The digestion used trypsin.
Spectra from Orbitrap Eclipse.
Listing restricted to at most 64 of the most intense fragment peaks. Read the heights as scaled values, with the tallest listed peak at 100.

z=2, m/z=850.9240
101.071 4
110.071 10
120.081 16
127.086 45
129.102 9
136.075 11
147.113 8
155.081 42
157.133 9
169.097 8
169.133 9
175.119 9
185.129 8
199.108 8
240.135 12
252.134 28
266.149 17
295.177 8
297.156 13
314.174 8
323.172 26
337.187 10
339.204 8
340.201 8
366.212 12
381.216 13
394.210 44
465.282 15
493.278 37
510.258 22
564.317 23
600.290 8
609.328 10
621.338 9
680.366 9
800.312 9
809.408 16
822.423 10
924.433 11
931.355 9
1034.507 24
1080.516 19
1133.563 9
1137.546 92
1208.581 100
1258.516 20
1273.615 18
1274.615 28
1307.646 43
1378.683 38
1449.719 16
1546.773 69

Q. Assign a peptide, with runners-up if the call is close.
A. GPPAAVAGGVDEAVESFK, strong, 90%

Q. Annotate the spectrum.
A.
1208.58 y12+
1137.55 y11+
1546.77 y16+
127.09 a2+
394.21 b5+
1307.65 y13+
155.08 b2+
1378.68 y14+
493.28 b6+
252.13 b3+
323.17 b4+
564.32 b7+
510.26 y4+
1080.52 y10+
266.15 int(PPA)
809.41 y7+
120.08 Imm-F
1449.72 y15+
465.28 a6+
381.22 y3+
240.14 int(PAA)
366.21 a5+
924.43 y8+
609.33 y5+
822.42 y17++
337.19 int(PPAA)
680.37 y6+
129.10 y1-H2O+
621.34 b8+
169.10 int(PA)
147.11 y1+
339.20 int(PAAV)
295.18 a4+